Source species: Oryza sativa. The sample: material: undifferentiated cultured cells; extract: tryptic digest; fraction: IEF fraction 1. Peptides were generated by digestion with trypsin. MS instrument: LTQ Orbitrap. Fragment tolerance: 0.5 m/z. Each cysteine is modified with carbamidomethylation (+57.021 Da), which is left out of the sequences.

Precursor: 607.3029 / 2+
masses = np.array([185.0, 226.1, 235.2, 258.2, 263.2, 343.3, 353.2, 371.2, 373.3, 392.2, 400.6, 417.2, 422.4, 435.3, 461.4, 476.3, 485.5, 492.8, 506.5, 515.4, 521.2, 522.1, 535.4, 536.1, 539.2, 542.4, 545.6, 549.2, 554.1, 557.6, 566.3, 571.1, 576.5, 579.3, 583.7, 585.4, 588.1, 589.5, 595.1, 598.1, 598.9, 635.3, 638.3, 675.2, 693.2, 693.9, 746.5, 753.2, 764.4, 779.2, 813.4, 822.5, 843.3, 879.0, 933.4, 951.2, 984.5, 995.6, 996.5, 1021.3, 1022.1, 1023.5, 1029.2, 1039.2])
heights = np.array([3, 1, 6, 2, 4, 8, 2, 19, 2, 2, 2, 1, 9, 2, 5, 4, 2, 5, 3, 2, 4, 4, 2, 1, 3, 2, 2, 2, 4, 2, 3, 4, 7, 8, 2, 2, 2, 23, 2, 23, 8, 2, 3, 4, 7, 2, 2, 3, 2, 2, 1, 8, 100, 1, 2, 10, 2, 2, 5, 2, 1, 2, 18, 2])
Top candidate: ALGEPAVDAGDAK
Certainty: 99%
Also possible: nothing close
Mods: none
Formula: C51H84N14O20
Calculated mass: 1212.5986 Da
Explained intensity: 56%
Bonds covered: 7 of 12
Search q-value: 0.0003
Source protein: Alpha-taxilin, putative, expressed (OsJ_10433, B9F7R1)
Position in protein: 100-112
Protein's organism: Oryza sativa
Neutral mass: 1212.591 Da
Residues whose order the peaks leave open: A1-L2, G3-E4, A9-D11, A12-K13
Assignments:
461.4  y5
675.2  y7
746.5  y8
843.3  y9
422.4  y9 2+
1029.2  y11
185.0  b2
371.2  b4
539.2  b6
638.3  b7
753.2  b8
996.5  b11
353.2  b4-H2O
521.2  b6-H2O
343.3  a4
598.1  p-H2O 2+